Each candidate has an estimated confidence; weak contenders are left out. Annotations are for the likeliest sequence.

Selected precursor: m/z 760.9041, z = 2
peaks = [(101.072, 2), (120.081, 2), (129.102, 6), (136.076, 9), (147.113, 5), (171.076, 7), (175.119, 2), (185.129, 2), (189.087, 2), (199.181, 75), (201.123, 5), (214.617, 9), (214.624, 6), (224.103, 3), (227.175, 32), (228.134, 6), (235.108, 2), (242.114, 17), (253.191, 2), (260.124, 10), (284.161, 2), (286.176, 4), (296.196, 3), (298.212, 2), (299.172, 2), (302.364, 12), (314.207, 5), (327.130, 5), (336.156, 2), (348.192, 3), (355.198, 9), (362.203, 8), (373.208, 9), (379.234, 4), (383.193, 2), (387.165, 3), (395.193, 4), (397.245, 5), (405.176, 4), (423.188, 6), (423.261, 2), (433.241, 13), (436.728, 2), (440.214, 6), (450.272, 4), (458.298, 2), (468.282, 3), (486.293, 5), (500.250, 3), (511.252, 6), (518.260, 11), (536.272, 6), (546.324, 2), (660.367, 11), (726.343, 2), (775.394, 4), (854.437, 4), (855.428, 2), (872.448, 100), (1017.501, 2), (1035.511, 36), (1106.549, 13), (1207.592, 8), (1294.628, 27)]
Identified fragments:
y1+: 147.11
y3+: 362.20
y4+: 433.24
y5+: 546.32
y6+: 660.37
y7+: 775.39
y8+: 872.45
y8++: 436.73
y9+: 1035.51
y9++: 518.26
y10+: 1106.55
y11+: 1207.59
y12+: 1294.63
b2+: 227.18
b3+: 314.21
b5+: 486.29
y1-H2O+: 129.10
y8-H2O+: 854.44
y8-NH3+: 855.43
y9-H2O+: 1017.50
b3-H2O+: 296.20
b4-H2O+: 397.25
b5-H2O+: 468.28
a2+: 199.18
a5+: 458.30
internal-ST-H2O: 171.08
internal-IA: 185.13
internal-ST: 189.09
internal-IS: 201.12
internal-NI: 228.13
internal-AY: 235.11
internal-STA-H2O: 242.11
internal-STA: 260.12
internal-NIA: 299.17
internal-PDN: 327.13
internal-TAY: 336.16
internal-ISTA: 373.21
internal-STAY: 423.19
internal-PDNI: 440.21
internal-PDNIA: 511.25
Q immonium: 101.07
Y immonium: 136.08
Proposed peptide: LISTAYPDNIASQK
Match probability: 0.99
PTMs: none
Elemental formula: C67H109N17O23
Theoretical neutral mass: 1519.7882 Da
Error: +3.6 ppm
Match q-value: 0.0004
Precursor neutral mass: 1519.794 Da
Residues the ladder does not order: S12-Q13

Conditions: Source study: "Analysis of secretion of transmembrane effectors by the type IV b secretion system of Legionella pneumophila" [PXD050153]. Taxonomy: Legionella pneumophila. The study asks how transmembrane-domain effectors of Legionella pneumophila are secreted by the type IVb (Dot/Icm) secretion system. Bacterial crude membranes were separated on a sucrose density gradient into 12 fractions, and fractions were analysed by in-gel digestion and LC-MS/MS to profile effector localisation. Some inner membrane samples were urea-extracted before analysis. The protein sample was treated with trypsin for digestion. The instrument in this experiment was Q Exactive; ions were fragmented by HCD.